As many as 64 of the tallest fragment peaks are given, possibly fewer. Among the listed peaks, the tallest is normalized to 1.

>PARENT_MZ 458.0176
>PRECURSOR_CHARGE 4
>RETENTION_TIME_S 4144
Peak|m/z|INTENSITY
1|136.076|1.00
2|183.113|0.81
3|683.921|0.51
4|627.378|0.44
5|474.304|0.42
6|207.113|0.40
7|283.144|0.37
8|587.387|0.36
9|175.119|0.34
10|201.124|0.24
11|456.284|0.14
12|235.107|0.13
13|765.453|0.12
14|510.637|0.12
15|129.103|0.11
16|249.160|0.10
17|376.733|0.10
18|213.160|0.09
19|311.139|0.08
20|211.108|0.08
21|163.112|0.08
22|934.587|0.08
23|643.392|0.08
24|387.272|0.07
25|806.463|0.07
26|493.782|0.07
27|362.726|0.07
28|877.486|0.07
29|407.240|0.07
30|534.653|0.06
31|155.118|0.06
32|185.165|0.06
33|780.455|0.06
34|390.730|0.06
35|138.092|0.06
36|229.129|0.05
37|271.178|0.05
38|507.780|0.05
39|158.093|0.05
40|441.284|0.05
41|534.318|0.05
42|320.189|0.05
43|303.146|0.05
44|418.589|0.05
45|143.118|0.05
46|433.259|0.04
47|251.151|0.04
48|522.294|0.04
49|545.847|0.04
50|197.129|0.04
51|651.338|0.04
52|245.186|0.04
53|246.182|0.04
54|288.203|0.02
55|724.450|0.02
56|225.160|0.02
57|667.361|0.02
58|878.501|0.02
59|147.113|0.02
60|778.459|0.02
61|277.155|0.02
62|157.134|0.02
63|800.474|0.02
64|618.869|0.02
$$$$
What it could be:
1. EVAYLYRPLHLSVLR | 99%
Modifications: none
Formula: C86H137N23O21
Error: +2.9 ppm
Share of listed intensity explained: 65%
Source protein: Phosphoenolpyruvate-protein phosphotransferase (ptsI, Q1CY71)
Residues: 479-493
Observed mass: 1828.041 Da
Labelled peaks: immonium Y (136.076) | y1-17 (158.093) | y1 (175.119) | int VL-28 (185.165) | a2 (201.124) | int AY-28 (207.113) | b2-18 (211.108) | int VL (213.160) | int AY (235.107) | int YL-28 (249.160) | int LH (251.151) | y2-17 (271.178) | int YL (277.155) | y2 (288.203) | y6^2 (362.726) | y3 (387.272) | y10^3 (418.589) | int LYR (433.259) | y11^3 (456.284) | y4 (474.304) | y12^3 (510.637) | y13^3 (534.318) | y13^3 M+1 (534.653) | y9^2 (545.847) | y5 (587.387) | y10-17^2 (618.869) | y10^2 (627.378) | y11^2 (683.921) | y6 (724.450) | y12^2 (765.453) | y8 (934.587)

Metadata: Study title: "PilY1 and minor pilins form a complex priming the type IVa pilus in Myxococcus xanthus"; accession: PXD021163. The biological material was derived from Myxococcus xanthus DK 1622. Digestion enzyme: trypsin. MS used: Q Exactive.